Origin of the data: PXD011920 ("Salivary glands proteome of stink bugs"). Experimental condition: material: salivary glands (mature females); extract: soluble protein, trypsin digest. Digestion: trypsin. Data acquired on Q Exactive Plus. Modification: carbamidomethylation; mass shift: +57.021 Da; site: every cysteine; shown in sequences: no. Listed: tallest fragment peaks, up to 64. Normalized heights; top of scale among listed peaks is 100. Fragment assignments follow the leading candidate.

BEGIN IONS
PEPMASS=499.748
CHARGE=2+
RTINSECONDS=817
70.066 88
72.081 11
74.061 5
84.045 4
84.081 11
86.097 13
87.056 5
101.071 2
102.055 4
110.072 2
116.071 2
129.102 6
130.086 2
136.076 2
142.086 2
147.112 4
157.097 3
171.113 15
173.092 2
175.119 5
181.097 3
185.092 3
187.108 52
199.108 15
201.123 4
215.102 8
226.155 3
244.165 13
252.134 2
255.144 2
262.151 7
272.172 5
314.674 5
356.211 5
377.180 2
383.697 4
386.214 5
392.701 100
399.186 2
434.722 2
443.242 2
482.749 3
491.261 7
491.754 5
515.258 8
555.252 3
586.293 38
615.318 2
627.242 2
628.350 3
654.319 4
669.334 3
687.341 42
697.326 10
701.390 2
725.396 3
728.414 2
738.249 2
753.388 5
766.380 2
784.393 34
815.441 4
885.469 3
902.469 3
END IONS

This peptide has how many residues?
It has 9 residues.

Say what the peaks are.
392.701  y7++
70.066  immonium P
187.108  a2
687.341  y6
586.293  y5
784.393  y7
199.108  internal PT
171.113  internal PT-CO
72.081  immonium V
515.258  y4
215.102  b2
386.214  y3
272.172  y2
87.056  immonium N
175.119  y1
74.061  immonium T
84.045  immonium E-H2O
383.697  y7-H2O++
102.055  immonium E
181.097  internal PT-H2O
669.334  y6-H2O
766.380  y7-H2O
399.186  internal PTAE
173.092  internal TA
255.144  y2-NH3

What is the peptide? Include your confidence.
1. DVPTAENPR [0.99]

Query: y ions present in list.
y1, y2, y3, y4, y5, y6 and y7.

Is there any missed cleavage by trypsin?
No.

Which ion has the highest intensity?
Assignment for m/z 392.701: y7++, i.e. the last 7 residues (PTAENPR), charge 2+.

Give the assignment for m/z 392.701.
Assignment for m/z 392.701: y7++, i.e. the last 7 residues (PTAENPR), charge 2+.